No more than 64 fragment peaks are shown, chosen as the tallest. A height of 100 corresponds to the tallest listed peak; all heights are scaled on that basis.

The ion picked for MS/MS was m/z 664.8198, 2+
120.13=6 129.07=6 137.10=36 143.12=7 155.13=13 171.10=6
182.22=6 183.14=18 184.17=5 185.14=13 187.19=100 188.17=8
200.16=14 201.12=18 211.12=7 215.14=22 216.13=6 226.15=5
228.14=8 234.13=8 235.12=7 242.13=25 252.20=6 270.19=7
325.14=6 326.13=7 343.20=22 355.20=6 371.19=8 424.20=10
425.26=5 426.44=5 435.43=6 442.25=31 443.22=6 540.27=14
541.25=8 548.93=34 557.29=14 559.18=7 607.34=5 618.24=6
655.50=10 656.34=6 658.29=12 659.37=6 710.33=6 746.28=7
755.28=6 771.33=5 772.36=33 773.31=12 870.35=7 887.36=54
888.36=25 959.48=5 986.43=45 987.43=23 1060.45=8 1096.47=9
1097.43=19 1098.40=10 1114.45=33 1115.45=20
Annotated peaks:
y1+ 185.14
y2+ 242.13
y3+ 371.19
y6+ 658.29
y7+ 772.36
y8+ 887.36
y9+ 986.43
y10+ 1114.45
b2+ 215.14
b3+ 343.20
y10-H2O+ 1096.47
y10-NH3+ 1097.43
y10-H2O++ 548.93
b3-H2O+ 325.14
b3-NH3+ 326.13
b5-NH3+ 540.27
a2+ 187.19
b4-H2O+ or y4-H2O+ 424.20
y4+ or b4+ 442.25
y5+ or b5+ 557.29
y6+ iso1 659.37
y7+ iso1 773.31
y8+ iso1 888.36
y9+ iso1 987.43
y10-NH3+ iso1 1098.40
y10+ iso1 1115.45
Putative IDs:
#1 TIQVDNTDAEGR[Label:13C(6)15N(4)]	99%
Elemental formula: C46[13C]6H87N13[15N]4O23 | Theoretical neutral mass: 1327.6243 Da | Explained intensity: 66% | From protein: Cytosol aminopeptidase (LAP3, P28838) | Position in protein: 357-368 | Neutral mass: 1327.625 Da

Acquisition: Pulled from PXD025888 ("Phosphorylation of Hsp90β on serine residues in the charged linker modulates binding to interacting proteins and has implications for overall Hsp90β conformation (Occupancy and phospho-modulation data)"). The sample derives from Homo sapiens. MS instrument: Orbitrap Fusion. Fragment tolerance: 0.5 m/z.